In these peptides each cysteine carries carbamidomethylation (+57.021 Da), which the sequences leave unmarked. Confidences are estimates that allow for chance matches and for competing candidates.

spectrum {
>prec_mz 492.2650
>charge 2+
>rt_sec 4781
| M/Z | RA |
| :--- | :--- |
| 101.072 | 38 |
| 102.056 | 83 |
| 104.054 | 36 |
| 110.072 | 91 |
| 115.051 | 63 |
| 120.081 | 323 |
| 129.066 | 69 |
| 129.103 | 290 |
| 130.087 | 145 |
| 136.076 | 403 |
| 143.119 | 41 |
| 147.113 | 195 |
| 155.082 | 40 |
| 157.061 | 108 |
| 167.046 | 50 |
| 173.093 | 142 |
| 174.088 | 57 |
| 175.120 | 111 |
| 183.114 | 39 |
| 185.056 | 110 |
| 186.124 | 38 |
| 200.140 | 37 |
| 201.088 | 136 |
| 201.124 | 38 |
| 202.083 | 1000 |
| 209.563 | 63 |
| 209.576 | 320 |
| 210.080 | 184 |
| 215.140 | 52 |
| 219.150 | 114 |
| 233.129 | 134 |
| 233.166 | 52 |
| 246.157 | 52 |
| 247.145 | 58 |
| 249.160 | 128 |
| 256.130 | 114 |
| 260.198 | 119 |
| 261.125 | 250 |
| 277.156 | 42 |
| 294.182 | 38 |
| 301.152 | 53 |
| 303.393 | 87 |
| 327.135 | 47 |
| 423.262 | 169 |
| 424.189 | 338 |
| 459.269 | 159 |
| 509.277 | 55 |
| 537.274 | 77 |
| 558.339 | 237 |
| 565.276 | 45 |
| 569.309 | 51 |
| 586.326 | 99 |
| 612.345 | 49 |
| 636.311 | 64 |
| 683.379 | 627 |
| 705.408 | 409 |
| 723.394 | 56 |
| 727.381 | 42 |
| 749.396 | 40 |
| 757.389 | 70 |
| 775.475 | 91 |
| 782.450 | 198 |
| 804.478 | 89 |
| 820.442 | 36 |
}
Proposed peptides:
1) SNVPYYLK - high
Mods: none
Theoretical neutral mass: 982.5124 Da
Intensity explained: 45%
Protein match: Acetyl-CoA acetyltransferase 1, isoform A (Acat1, Q9W3N9)
Termini: one end was not made by the enzyme
Residues the ladder does not order: S1-N2
Labelled peaks: y1-H2O 129.103, y1-NH3 130.087, immonium Y 136.076, y1 147.113, a2 174.088, b2-NH3 185.056, b2 202.083, y2 260.198, b3 301.152, y3 423.262, internal PYY 424.189, internal PYYL 537.274, y4 586.326, y5 683.379, y6 782.450

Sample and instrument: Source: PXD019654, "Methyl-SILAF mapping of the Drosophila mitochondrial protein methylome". Sample: Drosophila melanogaster. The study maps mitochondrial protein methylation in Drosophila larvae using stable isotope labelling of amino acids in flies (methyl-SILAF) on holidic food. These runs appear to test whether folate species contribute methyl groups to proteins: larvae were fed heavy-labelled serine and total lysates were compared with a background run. enzyme=trypsin. Fragmentation used: HCD.